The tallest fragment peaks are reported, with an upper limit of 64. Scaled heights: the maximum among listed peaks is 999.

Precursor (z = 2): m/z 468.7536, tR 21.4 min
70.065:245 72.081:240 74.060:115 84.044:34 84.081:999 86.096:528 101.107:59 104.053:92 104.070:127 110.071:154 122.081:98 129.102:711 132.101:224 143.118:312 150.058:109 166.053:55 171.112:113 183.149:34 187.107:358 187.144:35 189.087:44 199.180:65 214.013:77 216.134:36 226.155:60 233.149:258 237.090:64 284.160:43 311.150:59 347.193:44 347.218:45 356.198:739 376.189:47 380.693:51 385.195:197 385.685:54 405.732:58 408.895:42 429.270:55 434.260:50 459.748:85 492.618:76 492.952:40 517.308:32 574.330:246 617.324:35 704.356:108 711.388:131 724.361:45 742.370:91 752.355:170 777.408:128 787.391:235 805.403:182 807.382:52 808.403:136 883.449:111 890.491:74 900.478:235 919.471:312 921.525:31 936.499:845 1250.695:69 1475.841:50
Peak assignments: y1+ +L at 132.101, y2+ +T at 233.149, y8+ at 808.403, b2+ +KS at 216.134, b6+ at 617.324, b7+ +S at 704.356, b8+ +T at 805.403, b8-H2O+ at 787.391, a1+ at 101.107, a8+ at 777.408, p-H2O++ at 459.748, p+ at 936.499, immonium T at 74.060, immonium E-H2O at 84.044, immonium K-NH3 at 84.081, immonium L/I at 86.096
Potential peptides:
#1 KSKESGSTL | 99%
PTMs: none; Monoisotopic mass: 935.4924 Da; Matched intensity: 39%; Backbone bonds with an ion: 5 of 8; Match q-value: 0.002; Source protein: MYND-type zinc finger-containing chromatin reader ZMYND8 (ZMYND8, Q9ULU4); Residues: 1113-1121; Organism: Homo sapiens

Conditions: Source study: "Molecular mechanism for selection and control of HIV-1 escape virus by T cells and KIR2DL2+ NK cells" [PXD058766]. The study's record names Homo sapiens and Human immunodeficiency virus 1. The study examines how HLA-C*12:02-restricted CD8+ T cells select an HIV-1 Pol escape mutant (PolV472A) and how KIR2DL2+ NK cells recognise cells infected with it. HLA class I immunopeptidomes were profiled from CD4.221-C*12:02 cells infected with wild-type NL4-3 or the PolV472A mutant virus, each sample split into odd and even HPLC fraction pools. Conditions of this sample: strain: CD4.221-C*12:02; material: B lymphoblastoid cells; treatment: HIV-1 NL4-3 infection; genotype: virus wild type; time: 3 days post infection; extract: HLA class I peptides (W6/32 immunoprecipitation); fraction: even fraction pool. Protease digestion: not performed. The spectra were recorded on Q Exactive HF.